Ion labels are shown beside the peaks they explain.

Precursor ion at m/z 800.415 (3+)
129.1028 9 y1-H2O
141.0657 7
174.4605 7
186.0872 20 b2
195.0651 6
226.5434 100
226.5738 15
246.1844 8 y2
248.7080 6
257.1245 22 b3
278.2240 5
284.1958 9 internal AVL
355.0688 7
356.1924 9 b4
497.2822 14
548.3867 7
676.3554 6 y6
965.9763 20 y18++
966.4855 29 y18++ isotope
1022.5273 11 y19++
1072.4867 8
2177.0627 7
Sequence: ANAVLPGTIATDINKEDLSDDVK, strong, 90%
Elemental formula: C102H171N27O39
Monoisotopic mass: 2398.2227 Da
Intensity explained: 43%
Backbone bonds with an ion: 6 of 22
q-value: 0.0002
Measured neutral mass: 2398.223 Da

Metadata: This sample is of Fomitopsis pinicola origin. Proteins run briefly into SDS-PAGE, excised as a single band, trypsin digested; peptides analysed by LC-MS/MS on an Orbitrap (Q-Exactive HF / Exploris 480). Peptides were generated by digestion with trypsin. The mass spectrometer used for acquisition was Orbitrap Exploris 480.